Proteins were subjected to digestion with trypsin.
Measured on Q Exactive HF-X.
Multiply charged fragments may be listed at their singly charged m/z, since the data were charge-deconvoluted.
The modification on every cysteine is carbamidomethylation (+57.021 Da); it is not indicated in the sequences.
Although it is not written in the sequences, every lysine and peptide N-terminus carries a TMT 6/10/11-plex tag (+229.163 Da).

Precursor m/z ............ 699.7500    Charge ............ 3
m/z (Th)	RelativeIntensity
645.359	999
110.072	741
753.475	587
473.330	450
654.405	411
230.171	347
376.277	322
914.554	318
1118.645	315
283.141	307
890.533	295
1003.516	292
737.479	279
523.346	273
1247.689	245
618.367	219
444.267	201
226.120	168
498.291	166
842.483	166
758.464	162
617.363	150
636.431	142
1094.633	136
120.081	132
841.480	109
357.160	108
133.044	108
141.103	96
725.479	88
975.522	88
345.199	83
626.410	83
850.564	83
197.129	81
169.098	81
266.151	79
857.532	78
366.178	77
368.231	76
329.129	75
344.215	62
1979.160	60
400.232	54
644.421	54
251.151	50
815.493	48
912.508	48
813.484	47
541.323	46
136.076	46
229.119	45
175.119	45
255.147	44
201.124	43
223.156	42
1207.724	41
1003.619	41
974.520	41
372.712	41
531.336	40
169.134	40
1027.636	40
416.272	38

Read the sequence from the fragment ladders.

The neutral mass calculated from the precursor m/z 699.7500 and charge 3+ is 2096.228 Da.

y series (read from the C-terminus; start 19.018, water plus a proton):
y1 376.277: +357.259 = K(+229.16)
y2 523.346: +147.069 = F
y3 636.431: +113.085 = L/I
y4 737.479: +101.048 = T
y5 850.564: +113.085 = L/I
y7 1094.633: +244.069 = a gap that fits D + E, or M(+15.99) + P (order open)
y8 1207.724: +113.091 = L/I
Interval from the last y ion to the full peptide (MH+): 889.51 = an unresolved gap

The b ions, taken from the N-terminus, build up from a proton (1.007):
b1 345.199: +344.192 = D with the terminal +229.16
b2 444.267: +99.068 = V
b3 541.323: +97.056 = P
b4 654.405: +113.082 = L/I
b5 753.475: +99.070 = V
b6 890.533: +137.058 = H
b7 1003.619: +113.086 = L/I
b8 1118.645: +115.026 = D
b9 1247.689: +129.044 = E

Peptide: DVPLVHLDEITLFK | calculated mass: 2096.229 Da. These steps cannot tell L from I.

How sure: very strong
Peaks accounted for:
Imm-H: 110.07
Imm-F: 120.08
internal-VP-CO: 169.13
internal-VP: 197.13
internal-LD-CO: 201.12
internal-HL-CO: 223.16
internal-LD: 229.12
whole tag: 230.17
internal-HL: 251.15
b(1)+: 345.20
internal-HLD: 366.18
y(1)+: 376.28
a(2)+: 416.27
b(2)+: 444.27
y(2)+: 523.35
b(3)+: 541.32
a(4)+: 626.41
y(3)+: 636.43
b(4)+: 654.41
a(5)+: 725.48
y(4)+: 737.48
b(5)+: 753.48
y(5)+: 850.56
b(6)+: 890.53
b(7)+: 1003.62
y(7)+: 1094.63
b(8)+: 1118.65
y(8)+: 1207.72
b(9)+: 1247.69